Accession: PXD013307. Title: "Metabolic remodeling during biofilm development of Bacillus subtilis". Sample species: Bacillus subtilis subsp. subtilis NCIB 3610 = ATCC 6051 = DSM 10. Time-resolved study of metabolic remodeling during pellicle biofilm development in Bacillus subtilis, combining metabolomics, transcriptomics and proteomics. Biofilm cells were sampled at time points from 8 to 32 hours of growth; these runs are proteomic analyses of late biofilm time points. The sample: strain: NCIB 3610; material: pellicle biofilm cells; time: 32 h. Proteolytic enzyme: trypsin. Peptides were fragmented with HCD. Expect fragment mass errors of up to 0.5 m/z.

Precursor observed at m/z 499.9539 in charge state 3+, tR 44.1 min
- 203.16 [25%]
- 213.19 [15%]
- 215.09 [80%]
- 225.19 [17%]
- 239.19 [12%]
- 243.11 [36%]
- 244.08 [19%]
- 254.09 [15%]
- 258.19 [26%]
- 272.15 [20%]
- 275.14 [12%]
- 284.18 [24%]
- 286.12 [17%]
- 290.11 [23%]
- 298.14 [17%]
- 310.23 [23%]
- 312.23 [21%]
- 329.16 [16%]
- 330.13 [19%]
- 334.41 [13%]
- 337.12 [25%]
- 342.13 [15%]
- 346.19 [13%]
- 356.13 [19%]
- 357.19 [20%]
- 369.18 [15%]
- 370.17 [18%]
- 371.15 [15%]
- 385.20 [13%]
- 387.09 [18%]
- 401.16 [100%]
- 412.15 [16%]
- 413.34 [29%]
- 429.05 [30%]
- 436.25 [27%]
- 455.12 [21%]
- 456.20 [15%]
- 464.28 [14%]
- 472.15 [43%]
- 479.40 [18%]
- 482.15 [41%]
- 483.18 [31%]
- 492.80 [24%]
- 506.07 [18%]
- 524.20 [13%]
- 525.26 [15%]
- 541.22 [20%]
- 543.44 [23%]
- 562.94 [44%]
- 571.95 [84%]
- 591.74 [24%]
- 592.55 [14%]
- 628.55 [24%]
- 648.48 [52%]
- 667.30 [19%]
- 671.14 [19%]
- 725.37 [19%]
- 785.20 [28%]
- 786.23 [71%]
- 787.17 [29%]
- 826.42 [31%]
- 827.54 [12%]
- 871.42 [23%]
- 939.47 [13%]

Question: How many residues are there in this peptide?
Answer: Its length is 14 residues.

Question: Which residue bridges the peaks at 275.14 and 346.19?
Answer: For a gap of 71.05, the match is alanine (A), with residue mass 71.04.

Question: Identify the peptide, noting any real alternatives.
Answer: ELIGTIGFHALAQK
Confidence: high

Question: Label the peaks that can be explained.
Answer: 275.14 = y2; 346.19 = y3; 667.30 = y6; 871.42 = y8; 436.25 = y8^2+; 492.80 = y9^2+; 543.44 = y10^2+; 571.95 = y11^2+; 628.55 = y12^2+; 243.11 = b2; 356.13 = b3; 413.34 = b4; 225.19 = b2-H2O; 215.09 = a2; 329.16 = y3-NH3 or y9^3+